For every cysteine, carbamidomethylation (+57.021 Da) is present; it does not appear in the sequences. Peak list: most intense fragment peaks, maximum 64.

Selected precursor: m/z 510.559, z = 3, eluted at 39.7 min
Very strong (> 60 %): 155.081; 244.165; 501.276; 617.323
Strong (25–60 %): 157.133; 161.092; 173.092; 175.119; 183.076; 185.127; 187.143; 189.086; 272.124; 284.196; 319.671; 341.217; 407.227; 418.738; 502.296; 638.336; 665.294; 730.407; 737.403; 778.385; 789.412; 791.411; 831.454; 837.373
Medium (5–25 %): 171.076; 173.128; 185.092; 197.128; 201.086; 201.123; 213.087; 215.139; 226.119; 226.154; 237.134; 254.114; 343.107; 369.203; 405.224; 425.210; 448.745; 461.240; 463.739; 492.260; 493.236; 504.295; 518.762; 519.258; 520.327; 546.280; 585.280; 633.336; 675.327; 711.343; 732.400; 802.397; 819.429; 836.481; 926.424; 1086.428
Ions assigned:
y2	244.165
y3	407.227
y7	789.412
y8^2	463.739
y10^2	585.280
y11^2	665.294
b2	201.086
y2-18	226.154
y5-18	617.323
y9-18^2	518.762
y9-17^2	519.258
b2-18	183.076
b3-18	343.107
a2	173.092
Top candidate: EACDQHGPDIYPK
Certainty: near certain, 99%
Modified residues: only the fixed ones
Molecular formula: C65H96N18O23S
Share of listed intensity explained: 26%
Backbone bonds with an ion: 6 of 12
Precursor neutral mass: 1528.655 Da

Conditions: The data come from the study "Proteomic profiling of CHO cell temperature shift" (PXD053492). The sample under study is from Cricetulus griseus. The sample: strain: CHO-K1 (monoclonal antibody producing); material: cells; medium: SFM-II; treatment: temperature shift to 31 °C. Enzymatic digestion was performed using trypsin. Instrument used: Orbitrap Eclipse. Fragmentation used: HCD.